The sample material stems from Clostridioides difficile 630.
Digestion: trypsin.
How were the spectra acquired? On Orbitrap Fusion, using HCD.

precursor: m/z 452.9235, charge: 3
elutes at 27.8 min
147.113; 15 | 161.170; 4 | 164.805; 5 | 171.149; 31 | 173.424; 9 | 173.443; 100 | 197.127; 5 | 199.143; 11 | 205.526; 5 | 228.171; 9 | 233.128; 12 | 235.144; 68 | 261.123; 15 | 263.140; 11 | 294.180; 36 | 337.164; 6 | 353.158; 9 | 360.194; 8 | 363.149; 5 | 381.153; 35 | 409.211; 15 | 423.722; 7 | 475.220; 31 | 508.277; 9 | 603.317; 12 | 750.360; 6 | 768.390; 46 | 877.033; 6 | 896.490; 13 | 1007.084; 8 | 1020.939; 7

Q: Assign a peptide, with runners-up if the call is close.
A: YVVVKPYVDFK [99%]

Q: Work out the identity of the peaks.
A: 235.144: a2, 768.390: y6, 294.180: y2, 475.220: internal-PYVD, 147.113: y1, 409.211: y3, 896.490: y7, 263.140: b2, 508.277: y4, 360.194: internal-PYV

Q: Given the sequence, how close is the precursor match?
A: The calculated value is m/z 452.9236, and the resulting error is -0.2 ppm.

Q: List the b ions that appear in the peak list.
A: b2.

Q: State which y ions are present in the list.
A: y1, y2, y3, y4, y6 and y7.

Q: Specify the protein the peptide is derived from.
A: Cell shape-determining protein MreC (mreC, Q18B04), residues 275 to 285.